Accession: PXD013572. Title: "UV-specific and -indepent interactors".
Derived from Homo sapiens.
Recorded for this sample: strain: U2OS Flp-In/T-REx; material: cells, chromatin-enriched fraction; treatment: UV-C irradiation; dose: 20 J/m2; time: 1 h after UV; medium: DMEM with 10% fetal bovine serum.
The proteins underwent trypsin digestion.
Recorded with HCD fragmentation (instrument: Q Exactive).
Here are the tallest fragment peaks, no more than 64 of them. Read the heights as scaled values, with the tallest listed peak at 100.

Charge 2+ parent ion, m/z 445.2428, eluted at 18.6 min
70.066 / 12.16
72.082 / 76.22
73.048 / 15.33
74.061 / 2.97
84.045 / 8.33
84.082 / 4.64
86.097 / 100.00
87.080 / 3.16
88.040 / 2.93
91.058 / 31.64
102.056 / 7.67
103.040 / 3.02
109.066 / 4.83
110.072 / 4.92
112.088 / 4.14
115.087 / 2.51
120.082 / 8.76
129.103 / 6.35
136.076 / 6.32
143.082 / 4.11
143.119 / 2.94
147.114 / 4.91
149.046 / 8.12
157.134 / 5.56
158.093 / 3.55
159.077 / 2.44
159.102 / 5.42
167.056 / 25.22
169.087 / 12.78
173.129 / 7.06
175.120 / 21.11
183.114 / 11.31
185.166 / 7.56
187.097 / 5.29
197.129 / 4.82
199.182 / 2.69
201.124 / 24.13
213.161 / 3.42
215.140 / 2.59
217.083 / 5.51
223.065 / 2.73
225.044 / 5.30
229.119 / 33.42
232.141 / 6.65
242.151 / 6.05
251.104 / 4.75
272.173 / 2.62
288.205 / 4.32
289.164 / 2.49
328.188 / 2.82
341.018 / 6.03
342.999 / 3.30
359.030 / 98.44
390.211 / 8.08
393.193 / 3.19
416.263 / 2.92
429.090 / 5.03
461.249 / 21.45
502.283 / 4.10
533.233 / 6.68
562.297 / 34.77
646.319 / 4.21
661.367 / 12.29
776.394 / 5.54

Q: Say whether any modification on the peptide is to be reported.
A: Modifications to report: none.

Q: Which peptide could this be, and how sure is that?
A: LDVTTGQR
Assignment confidence: firm

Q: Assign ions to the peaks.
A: 86.097 is Imm-L/I | 72.082 is Imm-V | 562.297 is y5 | 229.119 is b2 | 201.124 is a2 | 461.249 is y4 | 175.120 is y1 | 661.367 is y6 | 84.045 is Imm-Q-NH3 | 776.394 is y7 | 112.088 is Imm-R-NH3 | 158.093 is y1-NH3 | 74.061 is Imm-T | 88.040 is Imm-D | 328.188 is b3 | 159.077 is int TG